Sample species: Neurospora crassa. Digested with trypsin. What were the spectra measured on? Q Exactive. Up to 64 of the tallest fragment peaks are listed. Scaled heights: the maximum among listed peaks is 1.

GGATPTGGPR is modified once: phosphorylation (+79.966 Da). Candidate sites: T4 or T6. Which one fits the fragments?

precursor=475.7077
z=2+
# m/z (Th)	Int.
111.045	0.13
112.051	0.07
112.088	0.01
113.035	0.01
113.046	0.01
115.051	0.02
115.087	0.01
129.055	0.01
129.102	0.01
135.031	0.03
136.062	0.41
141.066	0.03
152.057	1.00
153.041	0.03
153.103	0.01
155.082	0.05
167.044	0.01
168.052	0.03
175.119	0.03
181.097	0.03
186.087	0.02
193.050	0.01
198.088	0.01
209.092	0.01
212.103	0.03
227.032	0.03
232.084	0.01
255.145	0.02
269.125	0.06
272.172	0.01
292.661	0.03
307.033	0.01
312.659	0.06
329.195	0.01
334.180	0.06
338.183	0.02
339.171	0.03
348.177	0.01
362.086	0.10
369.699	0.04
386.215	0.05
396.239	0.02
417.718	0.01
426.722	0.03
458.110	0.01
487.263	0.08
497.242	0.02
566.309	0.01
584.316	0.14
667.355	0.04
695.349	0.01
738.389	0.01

Judged by y6^2 at 292.661, y5 at 487.263 and y6 at 584.316, the fit is to T4 and not to T6. It sits on T4: GGAT[+79.9663]PTGGPR.

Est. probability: 99%
Fragment matches: 175.119 y1 | 272.172 y2 | 329.195 y3 | 386.215 y4 | 487.263 y5 | 584.316 y6 | 292.661 y6^2 | 115.051 b2 | 186.087 b3 | 255.145 y2-NH3 | 566.309 y6-H2O | 667.355 y7-H3PO4 | 334.180 y7-H3PO4^2 | 738.389 y8-H3PO4 | 369.699 y8-H3PO4^2 | 269.125 b4-H3PO4 | 426.722 precursor-H3PO4^2 | 212.103 int(GGP) | 112.088 Imm-R-NH3